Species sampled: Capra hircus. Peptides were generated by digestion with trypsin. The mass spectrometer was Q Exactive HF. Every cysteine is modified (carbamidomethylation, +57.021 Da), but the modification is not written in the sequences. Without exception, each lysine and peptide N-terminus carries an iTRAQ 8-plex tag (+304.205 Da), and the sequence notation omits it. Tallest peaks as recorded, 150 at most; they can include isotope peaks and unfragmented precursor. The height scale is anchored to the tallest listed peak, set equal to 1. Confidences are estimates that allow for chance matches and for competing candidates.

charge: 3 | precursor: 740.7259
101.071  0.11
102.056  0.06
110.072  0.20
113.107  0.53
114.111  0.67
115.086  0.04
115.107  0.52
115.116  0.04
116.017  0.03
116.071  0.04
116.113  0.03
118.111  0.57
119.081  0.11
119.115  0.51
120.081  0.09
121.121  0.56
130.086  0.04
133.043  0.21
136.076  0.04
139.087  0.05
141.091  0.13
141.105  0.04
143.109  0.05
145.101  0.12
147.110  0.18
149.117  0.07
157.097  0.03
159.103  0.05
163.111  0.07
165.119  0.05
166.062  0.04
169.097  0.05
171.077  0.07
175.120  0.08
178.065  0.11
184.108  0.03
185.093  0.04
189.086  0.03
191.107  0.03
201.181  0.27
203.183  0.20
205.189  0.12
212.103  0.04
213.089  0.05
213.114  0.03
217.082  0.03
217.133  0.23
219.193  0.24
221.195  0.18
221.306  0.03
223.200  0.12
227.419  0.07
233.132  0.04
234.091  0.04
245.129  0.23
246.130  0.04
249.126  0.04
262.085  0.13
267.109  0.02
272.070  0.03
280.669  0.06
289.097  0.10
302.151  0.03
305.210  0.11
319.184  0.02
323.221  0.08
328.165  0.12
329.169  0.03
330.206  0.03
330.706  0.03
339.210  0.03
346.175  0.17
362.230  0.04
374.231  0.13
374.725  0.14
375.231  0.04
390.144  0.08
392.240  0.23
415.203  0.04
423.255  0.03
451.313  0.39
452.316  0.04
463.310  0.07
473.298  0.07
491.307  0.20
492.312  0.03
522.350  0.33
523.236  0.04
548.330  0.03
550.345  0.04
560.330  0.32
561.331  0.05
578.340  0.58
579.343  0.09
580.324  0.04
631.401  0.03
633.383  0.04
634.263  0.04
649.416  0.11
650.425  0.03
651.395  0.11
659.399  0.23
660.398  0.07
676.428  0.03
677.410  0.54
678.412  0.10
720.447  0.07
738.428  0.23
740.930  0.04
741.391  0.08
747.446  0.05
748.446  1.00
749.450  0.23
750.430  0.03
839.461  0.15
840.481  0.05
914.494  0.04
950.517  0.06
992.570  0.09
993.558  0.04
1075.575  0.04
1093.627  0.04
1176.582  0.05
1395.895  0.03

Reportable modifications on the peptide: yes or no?
No modification to report.

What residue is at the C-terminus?
K, that is, lysine.

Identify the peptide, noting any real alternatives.
SVSVAPFTCQTSEAK [0.99]

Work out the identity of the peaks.
y_1+ 451.31
y_2+ 522.35
y_3+ 651.40
y_4+ 738.43
y_5+ 839.46
b_1+ 392.24
b_2+ 491.31
b_3+ 578.34
b_4+ 677.41
b_5+ 748.45
b_7+ 992.57
b_8+ 1093.63
y_3-H2O+ 633.38
y_6-NH3+ 950.52
b_2-H2O+ 473.30
b_3-H2O+ 560.33
b_4-H2O+ 659.40
a_2+ 463.31
a_3+ 550.35
a_4+ 649.42
a_5+ 720.45
int(AP) 169.10
int(TS-H2O) 171.08
int(TS) 189.09
int(SE) 217.08
int(PF-CO) 217.13
int(TC-CO) 234.09
int(PF) 245.13
int(TC) 262.09
int(CQ) 289.10
int(PFT-H2O) 328.17
int(PFT) 346.18
int(TCQ) 390.14
int(PFTCQ) 634.26
Imm-Q 101.07
Imm-E 102.06
Imm-C(cam) 133.04
tag ion 305.21
reporter ion 113.11
reporter ion 114.11
reporter ion 115.11
reporter ion 115.12
reporter ion 116.11
reporter ion 118.11
reporter ion 119.12
reporter ion 121.12
int(PF) iso1 246.13
int(PFT-H2O) iso1 329.17
y_1+ iso1 452.32
b_2+ iso1 492.31
b_3-H2O+ iso1 561.33
b_3+ iso1 579.34
a_4+ iso1 650.43
b_4-H2O+ iso1 660.40
b_4+ iso1 678.41
b_5+ iso1 749.45

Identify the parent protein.
Nuclear pore complex protein Nup153 (NUP153, A0A452FV25), residues 1059 to 1073; the same sequence is also encoded elsewhere (other genes: 10).

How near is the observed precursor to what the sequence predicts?
The calculated m/z comes out at 740.7312, for an error of -7.1 ppm.